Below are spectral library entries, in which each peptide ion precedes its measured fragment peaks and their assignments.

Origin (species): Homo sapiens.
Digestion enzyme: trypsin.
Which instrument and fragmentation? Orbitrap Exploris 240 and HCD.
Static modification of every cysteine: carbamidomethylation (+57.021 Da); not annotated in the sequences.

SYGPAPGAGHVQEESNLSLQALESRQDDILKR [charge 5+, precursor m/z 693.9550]
[223.107 999] a2
[803.436 547]
[722.399 537] y12++
[786.427 528] y13++
[997.849 448] y27+++ 13C
[886.486 423] y15++
[633.330 406]
[155.081 391]
[185.165 301]
[842.971 299] y14++
[342.202 297] internal DIL
[687.382 294] y11++ 13C
[931.495 284]
[136.076 279] Y immonium
[213.159 277]
[129.102 272]
[686.880 268] y11++
[175.119 261] y1
[562.294 247]
[226.118 230] internal GPA
[997.522 222] y27+++
[120.081 222]
[251.102 220] b2
[777.917 211] y13-NH3++
[127.087 196]
[529.383 174] y4
[1044.581 165]
[1173.618 165]
[519.276 134]
[565.822 130] y9++
[630.336 124] y10++
[101.071 102] Q immonium
[553.745 102]
[169.097 96]
[173.129 95]
[518.949 95]
[746.416 95]
[777.397 93]
[141.102 91]
[242.150 91]
[518.619 90]
[455.285 88]
[748.398 82]
[805.430 81]
[648.323 80]
[308.124 78] b3
[924.427 75]
[201.123 74]
[178.086 72]
[644.411 72] y5
[926.439 71]
[943.529 71] y16++ 13C
[110.071 70] H immonium
[1106.487 68]
[645.298 68]
[991.840 67]
[640.369 64]
[102.055 62] E immonium
[908.468 61]
[243.131 60]
[371.192 59]
[605.645 59]
[420.198 58] internal PGAGH
[610.291 58]
[744.386 56]
[666.295 56]
[1021.193 56] y28+++
[1044.074 55]
[476.215 54] b5
[198.123 53]
[825.439 53]
[353.180 51]
[748.877 51]
[782.835 50] b16-NH3++
[943.031 50] y16++
[1000.036 50]
[877.969 50] y15-NH3++
[644.797 49]
[791.340 49]
[147.112 49]
[739.874 47]
[905.405 47]
[776.365 46]
[177.102 45]
[914.468 45]
[583.348 45]
[202.082 45]
[215.139 45]
[917.469 45]
[779.381 45]
[748.635 44]
[422.213 44] internal GHVQ
[544.739 44]
[453.209 43]
[742.369 43]
[782.354 43]
[744.626 42]
[653.803 42]
[747.407 42]
[496.722 41]
Estimated confidence: secure